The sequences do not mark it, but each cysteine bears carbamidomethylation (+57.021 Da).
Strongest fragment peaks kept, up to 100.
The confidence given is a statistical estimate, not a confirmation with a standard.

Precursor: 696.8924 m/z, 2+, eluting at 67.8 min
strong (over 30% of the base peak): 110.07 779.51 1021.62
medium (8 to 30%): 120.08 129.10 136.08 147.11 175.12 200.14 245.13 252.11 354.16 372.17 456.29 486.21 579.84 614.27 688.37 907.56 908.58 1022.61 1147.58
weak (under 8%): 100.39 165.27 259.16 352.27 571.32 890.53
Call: SFHNQPILPAIR (0.99)
PTMs: none; Chemical formula: C64H101N19O16; Precursor error: +2.1 ppm; Explained intensity: 71%; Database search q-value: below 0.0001; Source protein: Glycerol uptake operon antiterminator regulatory protein (BATR1942_02235, A0ABM5LUI1); Residues: 2-13; Measured neutral mass: 1391.770 Da
Peak labels: 175.12 (y1); 456.29 (y4); 779.51 (y7); 907.56 (y8); 1021.62 (y9); 579.84 (y10²⁺); 372.17 (b3); 486.21 (b4); 614.27 (b5); 571.32 (y10-NH3²⁺); 354.16 (b3-H2O); 688.37 (parent-NH3²⁺); 252.11 (int(HN)); 110.07 (imm H); 120.08 (imm F)

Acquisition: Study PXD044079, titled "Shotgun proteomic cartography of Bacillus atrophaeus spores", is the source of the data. This one is from Bacillus atrophaeus ATCC 9372. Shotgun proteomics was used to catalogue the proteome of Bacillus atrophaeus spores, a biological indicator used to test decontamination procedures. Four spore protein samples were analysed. Sample details: strain: ATCC 9372; material: spores; extract: SDS-PAGE single band, trypsin digest. Protease: trypsin. Tandem mass spectra were obtained on Q Exactive HF.